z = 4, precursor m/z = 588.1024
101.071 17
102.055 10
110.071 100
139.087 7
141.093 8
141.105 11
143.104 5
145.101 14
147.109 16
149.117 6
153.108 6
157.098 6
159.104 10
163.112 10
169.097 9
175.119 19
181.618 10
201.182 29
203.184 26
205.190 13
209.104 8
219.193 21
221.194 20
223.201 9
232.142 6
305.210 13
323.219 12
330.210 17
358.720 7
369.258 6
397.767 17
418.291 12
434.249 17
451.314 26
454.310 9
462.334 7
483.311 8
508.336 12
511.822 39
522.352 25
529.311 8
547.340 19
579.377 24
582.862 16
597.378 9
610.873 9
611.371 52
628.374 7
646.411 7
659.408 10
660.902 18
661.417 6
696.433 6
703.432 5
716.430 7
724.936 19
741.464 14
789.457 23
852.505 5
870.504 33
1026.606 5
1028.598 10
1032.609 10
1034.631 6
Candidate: [+304.2054]-K[+304.2054]LD[+57.0215]AQVQELHAK[+304.2054] - moderate
Labelled peaks: imm. Q (101.07), imm. E (102.06), imm. H (110.07), whole tag (305.21), y3++ (330.21), b1++ (369.26), y1 (451.31), b3++ (511.82), y2 (522.35), b4++ (547.34), b5++ (611.37), y3 (659.41), b6++ (660.90), b7-NH3++ (716.43), b7++ (724.94), b8++ (789.46)

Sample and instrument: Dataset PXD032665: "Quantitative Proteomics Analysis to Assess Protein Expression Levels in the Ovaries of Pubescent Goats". Derived from Capra hircus. Recorded for this sample: strain: Anhui white goat; material: ovary; itraq mix: prepubertal and pubertal ovaries. Digestion enzyme: trypsin. These spectra were measured on Q Exactive HF.